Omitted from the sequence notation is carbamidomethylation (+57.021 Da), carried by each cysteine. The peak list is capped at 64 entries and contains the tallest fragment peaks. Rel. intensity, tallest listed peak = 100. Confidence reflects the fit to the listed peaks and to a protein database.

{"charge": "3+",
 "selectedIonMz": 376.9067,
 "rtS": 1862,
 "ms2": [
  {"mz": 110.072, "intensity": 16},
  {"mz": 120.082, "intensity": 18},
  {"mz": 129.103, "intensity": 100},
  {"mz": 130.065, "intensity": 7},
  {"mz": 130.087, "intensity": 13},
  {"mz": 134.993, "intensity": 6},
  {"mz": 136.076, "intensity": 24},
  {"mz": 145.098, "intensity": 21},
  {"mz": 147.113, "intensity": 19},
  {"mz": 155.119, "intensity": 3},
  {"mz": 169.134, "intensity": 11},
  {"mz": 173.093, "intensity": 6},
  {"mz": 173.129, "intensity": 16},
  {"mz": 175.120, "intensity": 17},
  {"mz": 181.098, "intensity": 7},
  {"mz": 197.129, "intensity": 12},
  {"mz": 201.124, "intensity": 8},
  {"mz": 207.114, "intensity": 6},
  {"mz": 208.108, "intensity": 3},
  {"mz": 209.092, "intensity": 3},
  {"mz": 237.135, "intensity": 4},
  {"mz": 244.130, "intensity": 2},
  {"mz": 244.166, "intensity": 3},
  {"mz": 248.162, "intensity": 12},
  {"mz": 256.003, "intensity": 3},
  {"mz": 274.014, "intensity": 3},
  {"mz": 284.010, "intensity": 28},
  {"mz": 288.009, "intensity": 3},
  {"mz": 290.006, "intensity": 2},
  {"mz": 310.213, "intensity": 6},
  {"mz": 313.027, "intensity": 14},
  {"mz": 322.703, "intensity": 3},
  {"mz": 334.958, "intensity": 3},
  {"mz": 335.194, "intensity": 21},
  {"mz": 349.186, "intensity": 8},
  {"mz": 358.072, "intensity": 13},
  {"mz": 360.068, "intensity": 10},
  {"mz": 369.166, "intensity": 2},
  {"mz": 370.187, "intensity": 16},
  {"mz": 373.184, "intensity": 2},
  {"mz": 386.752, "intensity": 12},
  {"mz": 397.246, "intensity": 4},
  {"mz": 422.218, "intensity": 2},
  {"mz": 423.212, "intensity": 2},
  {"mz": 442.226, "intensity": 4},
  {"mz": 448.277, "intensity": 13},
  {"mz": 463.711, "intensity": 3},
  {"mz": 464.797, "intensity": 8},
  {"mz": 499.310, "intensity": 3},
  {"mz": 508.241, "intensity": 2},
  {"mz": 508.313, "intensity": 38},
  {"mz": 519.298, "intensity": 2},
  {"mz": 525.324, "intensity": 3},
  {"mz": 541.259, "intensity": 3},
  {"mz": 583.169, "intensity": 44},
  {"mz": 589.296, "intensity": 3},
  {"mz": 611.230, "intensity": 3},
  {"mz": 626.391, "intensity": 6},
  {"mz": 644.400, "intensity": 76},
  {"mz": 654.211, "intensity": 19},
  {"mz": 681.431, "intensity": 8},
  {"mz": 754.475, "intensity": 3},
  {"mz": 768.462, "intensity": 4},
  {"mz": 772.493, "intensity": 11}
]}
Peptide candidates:
1) LSGVKPVLSTK (very strong, 99%)
Modified residues: none | Chemical formula: C51H93N13O15 | Error: +6.1 ppm | Intensity explained: 50% | Source protein: (E3-independent) E2 ubiquitin-conjugating enzyme (UBE2O, Q9C0C9) | Species: Homo sapiens | Measured neutral mass: 1127.698 Da | Order not shown by the fragments: G3-V4, P6-V7
Peak identities: 147.113 = y1, 248.162 = y2, 335.194 = y3, 448.277 = y4, 644.400 = y6, 322.703 = y6^2+, 772.493 = y7, 386.752 = y7^2+, 464.797 = y9^2+, 508.313 = y10^2+, 201.124 = b2, 681.431 = b7, 129.103 = y1-H2O, 130.087 = y1-NH3, 626.391 = y6-H2O, 499.310 = y10-H2O^2+, 173.129 = a2, 244.130 = int. SGV, 310.213 = int. PVL, 397.246 = int. PVLS

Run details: Sample source (organism): Homo sapiens. Peptides were fragmented with HCD.